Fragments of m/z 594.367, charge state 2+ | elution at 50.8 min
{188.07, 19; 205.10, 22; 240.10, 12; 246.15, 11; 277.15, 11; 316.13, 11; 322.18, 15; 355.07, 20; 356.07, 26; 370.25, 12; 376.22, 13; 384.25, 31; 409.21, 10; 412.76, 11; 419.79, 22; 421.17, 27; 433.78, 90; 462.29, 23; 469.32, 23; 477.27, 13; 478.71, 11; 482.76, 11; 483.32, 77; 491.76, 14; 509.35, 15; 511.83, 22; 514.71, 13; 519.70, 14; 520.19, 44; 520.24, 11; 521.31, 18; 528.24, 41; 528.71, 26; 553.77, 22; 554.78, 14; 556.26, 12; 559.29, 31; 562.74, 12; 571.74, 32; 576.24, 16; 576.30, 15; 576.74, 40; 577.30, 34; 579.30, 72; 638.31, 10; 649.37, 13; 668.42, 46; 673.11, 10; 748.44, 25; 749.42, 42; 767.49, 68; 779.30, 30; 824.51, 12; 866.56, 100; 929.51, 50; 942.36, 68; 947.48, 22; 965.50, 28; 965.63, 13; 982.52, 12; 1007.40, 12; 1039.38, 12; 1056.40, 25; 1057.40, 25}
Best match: KRNIGVVVVGF
Assignment confidence: almost certain
Formula: C55H94N16O13
Calculated monoisotopic mass: 1186.7186 Da
Bonds covered: 5 of 10
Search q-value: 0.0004
From protein: Serine palmitoyltransferase 2 (SPTLC2, O15270)
Location: 488-498
Measured neutral mass: 1186.719 Da
Order not shown by the fragments: K1-V6
Fragment ions:
- 322.18: y3+
- 384.25: b7++
- 433.78: b8++
- 483.32: b9++
- 511.83: b10++
- 668.42: b6+
- 767.49: b7+
- 866.56: b8+
- 965.63: b9+
Probable co-eluting peptide: QEPKALVSEW (2+), giving y1+ 205.10, y3+ 421.17, y4+ 520.24, y8+ 929.51, b9+ 982.52

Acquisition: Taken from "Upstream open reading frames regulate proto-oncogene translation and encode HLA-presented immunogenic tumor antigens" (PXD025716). The sample comes from Homo sapiens. Sample details: material: CD34-enriched hematopoietic progenitor cells from mobilized blood; clinical group: benign (no hematological malignancy); extract: HLA class I peptides (W6/32 immunoaffinity); method: nano-LC-MS/MS, Orbitrap Fusion Lumos, CID, positive. Keep in mind that nobody digested this sample with a protease before measuring it. The spectra were recorded with CID fragmentation.